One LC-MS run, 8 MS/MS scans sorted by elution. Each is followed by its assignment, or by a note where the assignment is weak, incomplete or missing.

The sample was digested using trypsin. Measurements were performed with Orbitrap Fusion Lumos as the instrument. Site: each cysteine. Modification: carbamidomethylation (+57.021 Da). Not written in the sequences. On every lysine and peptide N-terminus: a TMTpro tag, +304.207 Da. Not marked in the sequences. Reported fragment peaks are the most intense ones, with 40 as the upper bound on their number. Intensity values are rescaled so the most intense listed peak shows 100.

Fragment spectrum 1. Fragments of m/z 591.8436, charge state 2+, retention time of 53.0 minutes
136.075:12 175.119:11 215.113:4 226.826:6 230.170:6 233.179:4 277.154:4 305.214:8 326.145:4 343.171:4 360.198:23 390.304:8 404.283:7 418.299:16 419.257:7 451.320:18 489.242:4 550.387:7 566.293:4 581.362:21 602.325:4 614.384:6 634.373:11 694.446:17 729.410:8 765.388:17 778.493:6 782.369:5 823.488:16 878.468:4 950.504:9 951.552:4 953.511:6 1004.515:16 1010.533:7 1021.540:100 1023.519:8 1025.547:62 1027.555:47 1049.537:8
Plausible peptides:
* IYLEQGR | 99%
Calculated mass: 1181.6729 Da
Intensity explained: 31%
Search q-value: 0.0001
Peaks accounted for:
* 136.075 = imm Y
* 175.119 = y1+
* 215.113 = y2-NH3+
* 305.214 = whole tag
* 343.171 = y3-NH3+
* 360.198 = y3+
* 390.304 = a1+
* 418.299 = b1+
* 489.242 = y4+
* 581.362 = b2+
* 602.325 = y5+
* 694.446 = b3+
* 765.388 = y6+
* 823.488 = b4+
* 951.552 = b5+

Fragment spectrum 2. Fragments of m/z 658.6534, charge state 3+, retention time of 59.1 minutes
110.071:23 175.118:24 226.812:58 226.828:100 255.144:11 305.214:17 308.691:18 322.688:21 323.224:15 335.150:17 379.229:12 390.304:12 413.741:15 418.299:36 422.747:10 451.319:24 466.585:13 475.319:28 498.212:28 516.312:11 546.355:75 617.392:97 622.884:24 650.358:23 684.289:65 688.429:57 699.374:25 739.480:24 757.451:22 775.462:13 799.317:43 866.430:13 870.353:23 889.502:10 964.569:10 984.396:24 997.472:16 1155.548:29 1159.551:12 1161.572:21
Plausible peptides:
* IGAAASNTNADWYCR | 99%
Calculated mass: 1972.9386 Da
Intensity explained: 53%
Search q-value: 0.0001
Peaks accounted for:
* 175.118 = y1+
* 305.214 = whole tag
* 335.150 = y2+
* 390.304 = a1+
* 418.299 = b1+
* 475.319 = b2+
* 498.212 = y3+
* 546.355 = b3+
* 617.392 = b4+
* 684.289 = y4+
* 688.429 = b5+
* 757.451 = b6-H2O+
* 775.462 = b6+
* 799.317 = y5+
* 870.353 = y6+
* 889.502 = b7+
* 984.396 = y7+

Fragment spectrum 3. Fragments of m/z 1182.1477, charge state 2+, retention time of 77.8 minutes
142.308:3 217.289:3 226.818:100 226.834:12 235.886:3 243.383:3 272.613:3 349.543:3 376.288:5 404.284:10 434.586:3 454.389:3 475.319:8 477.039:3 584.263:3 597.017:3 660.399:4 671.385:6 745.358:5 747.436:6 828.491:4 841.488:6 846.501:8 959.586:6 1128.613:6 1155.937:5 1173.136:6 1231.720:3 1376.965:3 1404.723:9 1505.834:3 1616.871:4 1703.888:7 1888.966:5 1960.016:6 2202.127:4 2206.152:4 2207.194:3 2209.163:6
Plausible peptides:
* VAGQSVIFEGTEGLPAQISR | 90%
Calculated mass: 2362.2817 Da
Intensity explained: 37%
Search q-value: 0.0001
Peaks accounted for:
* 376.288 = a1+
* 404.284 = b1+
* 475.319 = b2+
* 660.399 = b4+
* 671.385 = y6+
* 747.436 = b5+
* 828.491 = b6-H2O+
* 841.488 = y8+
* 846.501 = b6+
* 959.586 = b7+
* 1128.613 = y11+
* 1173.136 = prec-H2O++
* 1404.723 = y13+
* 1616.871 = y15+
* 1703.888 = y16+
* 1888.966 = y18+
* 1960.016 = y19+

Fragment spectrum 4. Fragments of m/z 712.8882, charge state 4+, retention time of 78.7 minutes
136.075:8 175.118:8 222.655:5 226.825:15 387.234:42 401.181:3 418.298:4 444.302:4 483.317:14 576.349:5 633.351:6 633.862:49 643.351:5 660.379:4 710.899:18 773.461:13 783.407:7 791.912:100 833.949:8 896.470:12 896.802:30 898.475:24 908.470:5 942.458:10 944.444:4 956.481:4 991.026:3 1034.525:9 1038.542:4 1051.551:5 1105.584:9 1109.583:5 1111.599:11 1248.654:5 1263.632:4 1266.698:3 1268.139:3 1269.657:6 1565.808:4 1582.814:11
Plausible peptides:
* LKDGEDPGYTLYDLSERLR | 99%
Calculated mass: 2847.5264 Da
Intensity explained: 71%
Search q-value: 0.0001
Peaks accounted for:
* 136.075 = imm Y
* 175.118 = y1+
* 222.655 = y3++
* 387.234 = y6++
* 418.298 = b1+
* 444.302 = y3+
* 483.317 = b3++
* 576.349 = b5++
* 633.351 = y10++
* 633.862 = b6++
* 643.351 = y5-NH3+
* 660.379 = y5+
* 710.899 = b8++
* 773.461 = y6+
* 783.407 = y13-NH3++
* 791.912 = y13++
* 833.949 = b10-H2O++
* 942.458 = y16++
* 1034.525 = y8-NH3+
* 1038.542 = b13++
* 1051.551 = y8+
* 1248.654 = y10-NH3+
* 1582.814 = y13+

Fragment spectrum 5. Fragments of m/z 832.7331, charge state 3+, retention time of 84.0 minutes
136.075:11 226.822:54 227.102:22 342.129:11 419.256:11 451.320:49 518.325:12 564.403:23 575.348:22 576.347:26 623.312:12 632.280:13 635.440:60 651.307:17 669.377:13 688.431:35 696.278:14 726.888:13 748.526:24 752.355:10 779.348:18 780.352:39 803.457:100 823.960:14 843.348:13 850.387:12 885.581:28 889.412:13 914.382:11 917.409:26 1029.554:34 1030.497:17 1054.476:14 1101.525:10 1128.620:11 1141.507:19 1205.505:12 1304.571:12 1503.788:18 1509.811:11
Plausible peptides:
* NVGIDPEVYSGFAFGMGM(ox)ER | 65%
* NVGIDPEVYSGFAFGM(ox)GMER | 35%
These differ only in where the modification sits.
Peaks accounted for (best match):
* 136.075 = imm Y
* 342.129 = internal DPE
* 419.256 = b1+
* 518.325 = b2+
* 575.348 = b3+
* 632.280 = y6-CH4SO+
* 688.431 = b4+
* 696.278 = y6+
* 779.348 = y7-CH4SO+
* 803.457 = b5+
* 843.348 = y7+
* 850.387 = y8-CH4SO+
* 914.382 = y8+
* 1029.554 = b7+
* 1054.476 = y10-CH4SO+
* 1128.620 = b8+
* 1141.507 = y11-CH4SO+
* 1205.505 = y11+
* 1304.571 = y12-CH4SO+

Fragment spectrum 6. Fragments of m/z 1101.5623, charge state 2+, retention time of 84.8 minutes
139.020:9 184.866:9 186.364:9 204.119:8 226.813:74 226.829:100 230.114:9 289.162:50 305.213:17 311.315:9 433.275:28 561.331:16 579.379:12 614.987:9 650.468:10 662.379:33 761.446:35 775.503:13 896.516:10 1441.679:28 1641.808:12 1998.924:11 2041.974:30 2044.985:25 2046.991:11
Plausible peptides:
* QQTVYGPLMEYIADNR | 90%
Calculated mass: 2201.1111 Da
Intensity explained: 38%
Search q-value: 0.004
Peaks accounted for:
* 289.162 = y2+
* 305.213 = whole tag
* 433.275 = b1+
* 561.331 = b2+
* 662.379 = b3+
* 761.446 = b4+
* 1441.679 = y12+
* 1641.808 = y14+

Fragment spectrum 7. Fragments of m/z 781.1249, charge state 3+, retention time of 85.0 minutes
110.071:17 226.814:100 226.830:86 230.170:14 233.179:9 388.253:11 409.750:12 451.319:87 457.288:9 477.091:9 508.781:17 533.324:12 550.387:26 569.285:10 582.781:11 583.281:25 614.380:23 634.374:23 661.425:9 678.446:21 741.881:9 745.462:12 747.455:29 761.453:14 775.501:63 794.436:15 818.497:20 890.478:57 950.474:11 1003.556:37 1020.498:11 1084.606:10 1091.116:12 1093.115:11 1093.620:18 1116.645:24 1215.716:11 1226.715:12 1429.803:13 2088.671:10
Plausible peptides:
* LDELDLIVVDHPQVK | 99%
Calculated mass: 2340.3550 Da
Intensity explained: 44%
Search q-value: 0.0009
Peaks accounted for:
* 110.071 = imm H
* 388.253 = y4++
* 451.319 = y1+
* 533.324 = b2+
* 550.387 = y2+
* 634.374 = a3+
* 661.425 = y3-NH3+
* 678.446 = y3+
* 775.501 = y4+
* 890.478 = b5+
* 1003.556 = b6+
* 1116.645 = b7+
* 1215.716 = b8+
* 1429.803 = b10+

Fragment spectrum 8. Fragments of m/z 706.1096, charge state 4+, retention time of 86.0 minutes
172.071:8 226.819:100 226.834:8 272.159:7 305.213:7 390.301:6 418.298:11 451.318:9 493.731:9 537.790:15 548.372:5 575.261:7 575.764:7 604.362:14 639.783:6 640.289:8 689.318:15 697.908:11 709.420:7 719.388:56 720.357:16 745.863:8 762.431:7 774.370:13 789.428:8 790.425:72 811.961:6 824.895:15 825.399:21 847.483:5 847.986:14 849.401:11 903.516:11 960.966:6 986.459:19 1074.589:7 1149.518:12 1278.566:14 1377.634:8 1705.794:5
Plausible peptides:
* LADDALNGVTGLVEYHEHFNRF | 99%
Calculated mass: 2820.4156 Da
Intensity explained: 65%
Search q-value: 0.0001
Peaks accounted for:
* 172.071 = internal NG
* 272.159 = internal TGL
* 305.213 = whole tag
* 390.301 = a1+
* 418.298 = b1+
* 493.731 = y7++
* 575.261 = y8++
* 575.764 = y8++ M+1
* 604.362 = b3+
* 639.783 = y9++
* 640.289 = y9++ M+1
* 689.318 = y10++
* 719.388 = b4+
* 720.357 = y5+
* 745.863 = y11++
* 762.431 = a5+
* 774.370 = y12++
* 790.425 = b5+
* 824.895 = y13++
* 825.399 = y13++ M+1
* 849.401 = y6+
* 903.516 = b6+
* 986.459 = y7+
* 1149.518 = y8+
* 1278.566 = y9+
* 1377.634 = y10+